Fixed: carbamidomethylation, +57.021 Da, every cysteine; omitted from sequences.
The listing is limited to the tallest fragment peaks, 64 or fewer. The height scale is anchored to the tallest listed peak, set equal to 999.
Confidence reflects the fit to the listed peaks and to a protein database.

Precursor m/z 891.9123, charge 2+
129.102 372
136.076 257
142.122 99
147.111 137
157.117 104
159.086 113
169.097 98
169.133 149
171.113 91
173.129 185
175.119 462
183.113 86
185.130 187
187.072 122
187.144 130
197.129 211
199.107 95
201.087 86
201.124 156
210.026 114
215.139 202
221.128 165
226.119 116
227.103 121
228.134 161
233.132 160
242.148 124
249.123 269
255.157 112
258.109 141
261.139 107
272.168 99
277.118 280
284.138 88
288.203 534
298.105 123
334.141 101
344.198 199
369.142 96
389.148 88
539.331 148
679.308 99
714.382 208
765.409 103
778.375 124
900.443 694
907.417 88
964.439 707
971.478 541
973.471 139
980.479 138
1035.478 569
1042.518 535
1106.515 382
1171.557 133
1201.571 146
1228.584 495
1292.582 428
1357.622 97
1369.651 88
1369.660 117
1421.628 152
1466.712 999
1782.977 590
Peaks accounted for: y1 +R (175.119); y2 +L (288.203); y5 +EM(ox)D (679.308); y6 +V (778.375); y7 +E (907.417); y8 +G (964.439); y9 +A (1035.478); y10 +A (1106.515); y12 +GE (1292.582); y13 +E (1421.628); b2 +LT (215.139); y6-CH4SO (714.382); y8-CH4SO (900.443); y9-CH4SO (971.478); y10-CH4SO (1042.518); y11-CH4SO (1171.557); y12-CH4SO (1228.584); y13-CH4SO (1357.622); b2-H2O (197.129); b3-H2O (344.198); a2 (187.144); int. GEA (258.109); int. FEG (334.141)
Proposed peptide: LTFEGEAAGEVEM(ox)DLR, 99%
Modified residues: oxidation on M13; Calculated monoisotopic mass: 1781.8142 Da; Precursor error: -2.3 ppm; Stretches of unproven order: L1-T2, G5-E6, E12-D14

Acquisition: The study examines the role of acylamino acid-releasing enzymes (AARE), proteases acting on oxidized proteins, in plant ageing in the moss Physcomitrella and in Arabidopsis. Proteomics here covers immunoprecipitations of Citrine-tagged PpAARE isoforms from Physcomitrella protonema to identify the tagged protein and its interaction partners, including other AARE isoforms. Peptides were produced with trypsin as the protease. The measurements were made on Q Exactive.